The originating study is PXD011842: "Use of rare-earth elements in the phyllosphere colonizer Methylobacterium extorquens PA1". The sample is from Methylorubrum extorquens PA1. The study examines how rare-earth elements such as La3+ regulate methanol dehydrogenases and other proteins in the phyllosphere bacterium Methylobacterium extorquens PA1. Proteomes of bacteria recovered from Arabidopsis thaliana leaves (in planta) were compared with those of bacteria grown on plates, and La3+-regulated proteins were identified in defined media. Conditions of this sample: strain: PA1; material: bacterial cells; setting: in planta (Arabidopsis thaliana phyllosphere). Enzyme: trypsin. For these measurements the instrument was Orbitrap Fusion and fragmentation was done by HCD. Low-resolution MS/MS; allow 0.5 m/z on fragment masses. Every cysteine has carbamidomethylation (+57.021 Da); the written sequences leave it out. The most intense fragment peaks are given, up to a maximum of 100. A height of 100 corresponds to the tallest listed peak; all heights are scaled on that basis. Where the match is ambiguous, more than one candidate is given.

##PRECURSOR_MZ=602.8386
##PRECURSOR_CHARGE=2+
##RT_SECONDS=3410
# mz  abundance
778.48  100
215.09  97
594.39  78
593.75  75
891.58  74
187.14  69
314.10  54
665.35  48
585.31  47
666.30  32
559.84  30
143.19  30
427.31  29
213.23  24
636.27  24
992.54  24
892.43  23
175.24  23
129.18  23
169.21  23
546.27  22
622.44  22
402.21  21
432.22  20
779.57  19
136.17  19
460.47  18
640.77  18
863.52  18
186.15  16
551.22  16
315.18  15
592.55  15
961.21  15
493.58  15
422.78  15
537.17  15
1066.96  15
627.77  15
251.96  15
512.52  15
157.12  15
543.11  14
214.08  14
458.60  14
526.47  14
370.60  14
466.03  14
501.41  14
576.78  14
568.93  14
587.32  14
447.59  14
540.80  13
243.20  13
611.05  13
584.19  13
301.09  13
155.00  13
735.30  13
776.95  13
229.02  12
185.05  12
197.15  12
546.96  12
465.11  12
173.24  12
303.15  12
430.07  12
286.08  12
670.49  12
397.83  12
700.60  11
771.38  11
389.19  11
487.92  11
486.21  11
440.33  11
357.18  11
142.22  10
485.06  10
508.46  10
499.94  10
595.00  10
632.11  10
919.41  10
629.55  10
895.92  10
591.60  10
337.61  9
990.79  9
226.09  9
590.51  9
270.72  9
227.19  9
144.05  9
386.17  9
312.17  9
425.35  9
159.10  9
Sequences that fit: {"DVVIIAQYQR": "high"}
Elemental formula: C54H89N15O16
Monoisotopic mass: 1203.6612 Da
Precursor error: +1.2 ppm
Explained intensity: 34%
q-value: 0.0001
Residues the ladder does not order: D1-V2, A6-Y8
Fragment ions:
175.24,y1
303.15,y2
665.35,y5
778.48,y6
891.58,y7
215.09,b2
314.10,b3
427.31,b4
157.12,y1-H2O
197.15,b2-H2O
187.14,a2
593.75,precursor-H2O(2+)
136.17,Imm-Y
779.57,y6 13C
892.43,y7 13C